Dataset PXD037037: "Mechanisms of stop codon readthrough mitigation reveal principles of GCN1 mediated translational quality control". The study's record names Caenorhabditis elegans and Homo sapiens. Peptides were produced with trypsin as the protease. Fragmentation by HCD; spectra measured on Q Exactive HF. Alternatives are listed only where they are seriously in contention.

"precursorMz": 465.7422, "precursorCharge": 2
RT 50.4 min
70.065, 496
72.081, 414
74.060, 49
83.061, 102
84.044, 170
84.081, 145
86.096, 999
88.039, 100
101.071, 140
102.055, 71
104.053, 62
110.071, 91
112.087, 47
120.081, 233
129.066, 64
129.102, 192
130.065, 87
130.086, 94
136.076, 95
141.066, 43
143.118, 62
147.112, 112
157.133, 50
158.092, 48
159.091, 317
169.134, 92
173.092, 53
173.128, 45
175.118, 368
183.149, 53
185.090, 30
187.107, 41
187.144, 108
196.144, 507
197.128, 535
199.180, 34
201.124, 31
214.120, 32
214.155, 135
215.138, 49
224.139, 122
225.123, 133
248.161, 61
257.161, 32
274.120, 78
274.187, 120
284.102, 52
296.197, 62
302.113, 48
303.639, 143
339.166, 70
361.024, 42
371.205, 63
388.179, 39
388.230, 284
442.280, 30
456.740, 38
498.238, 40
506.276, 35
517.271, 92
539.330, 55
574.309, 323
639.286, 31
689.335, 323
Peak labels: 175.12 [y1], 274.19 [y2], 388.23 [y3], 574.31 [y4], 689.34 [y5], 158.09 [y1-NH3], 257.16 [y2-NH3], 371.21 [y3-NH3], 224.14 [b2-H2O], 225.12 [b2-NH3], 339.17 [b3-H2O], 639.29 [b5-H2O], 101.07 [a1], 214.16 [a2], 456.74 [precursor-H2O²⁺], 214.12 [int(NV)], 274.12 [int(DW-CO)], 302.11 [int(DW)], 72.08 [imm. V], 84.04 [imm. Q-NH3], 86.10 [imm. L/I], 88.04 [imm. D], 112.09 [imm. R-NH3], 159.09 [imm. W]
Candidate peptides:
#1 QLDWNVR (0.99)
PTMs: none
Calculated mass: 929.4719 Da
Intensity explained: 51%
Protein: Ceramide synthase 5 (CERS5, Q8N5B7)
Taxon: Homo sapiens
Neutral mass: 929.470 Da
Residues the ladder does not order: Q1-L2